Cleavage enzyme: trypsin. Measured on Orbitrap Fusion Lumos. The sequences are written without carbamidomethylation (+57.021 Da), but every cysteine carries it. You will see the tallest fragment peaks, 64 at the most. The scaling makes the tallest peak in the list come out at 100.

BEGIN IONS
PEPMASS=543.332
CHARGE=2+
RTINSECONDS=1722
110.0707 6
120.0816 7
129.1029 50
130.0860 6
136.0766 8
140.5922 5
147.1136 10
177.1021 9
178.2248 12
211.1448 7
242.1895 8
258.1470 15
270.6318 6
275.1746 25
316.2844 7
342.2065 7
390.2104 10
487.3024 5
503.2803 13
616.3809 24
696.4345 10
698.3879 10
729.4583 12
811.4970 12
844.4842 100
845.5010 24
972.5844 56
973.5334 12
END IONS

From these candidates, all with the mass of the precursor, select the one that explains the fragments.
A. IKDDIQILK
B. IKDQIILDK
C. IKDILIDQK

C

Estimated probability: 0.99
Peak assignments:
y_1-H2O 129.1029
y_1-NH3 130.0860
y_1 147.1136
b_2 242.1895
y_2-NH3 258.1470
y_2 275.1746
DIL internal 342.2065
y_4 503.2803
y_5 616.3809
y_6 729.4583
b_7 811.4970
y_7 844.4842
y_8 972.5844